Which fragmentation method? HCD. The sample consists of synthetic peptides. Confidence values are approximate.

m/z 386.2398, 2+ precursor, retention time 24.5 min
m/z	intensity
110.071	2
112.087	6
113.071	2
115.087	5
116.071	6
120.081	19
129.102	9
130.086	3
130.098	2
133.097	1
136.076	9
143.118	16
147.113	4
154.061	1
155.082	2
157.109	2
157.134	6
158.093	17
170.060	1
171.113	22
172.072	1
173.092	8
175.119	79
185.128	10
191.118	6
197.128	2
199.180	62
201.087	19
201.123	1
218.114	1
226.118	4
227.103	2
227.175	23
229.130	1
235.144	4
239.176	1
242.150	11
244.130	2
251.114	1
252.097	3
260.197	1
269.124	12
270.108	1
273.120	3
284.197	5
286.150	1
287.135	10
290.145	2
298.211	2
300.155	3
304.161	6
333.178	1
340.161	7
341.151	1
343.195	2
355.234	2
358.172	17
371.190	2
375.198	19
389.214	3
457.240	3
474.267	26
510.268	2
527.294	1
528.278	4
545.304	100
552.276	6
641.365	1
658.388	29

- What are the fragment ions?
  y1 +R at 175.119, y2 +E at 304.161, y3 +A at 375.198, y4 +V at 474.267, y5 +A at 545.304, y6 +L at 658.388, b2 +IL at 227.175, b3 +A at 298.211, y1-18 at 157.109, y1-17 at 158.093, y2-18 at 286.150, y2-17 at 287.135, y3-17 at 358.172, y4-17 at 457.240, y5-18 at 527.294, y5-17 at 528.278, y6-17 at 641.365, a2 at 199.180, int AV-28 at 143.118, int LA-28 at 157.134, int AV at 171.113, int AE-28 at 173.092, int LA at 185.128, int AE at 201.087, int AVA at 242.150, int LAV at 284.197, int VAE at 300.155, int LAVA at 355.234, int AVAE at 371.190, immonium R-17 at 112.087

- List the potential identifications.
  ILAVAER
Confidence in the match: firm

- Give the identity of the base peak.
  m/z 545.304, ion y5, the last 5 residues (AVAER), charge 1+.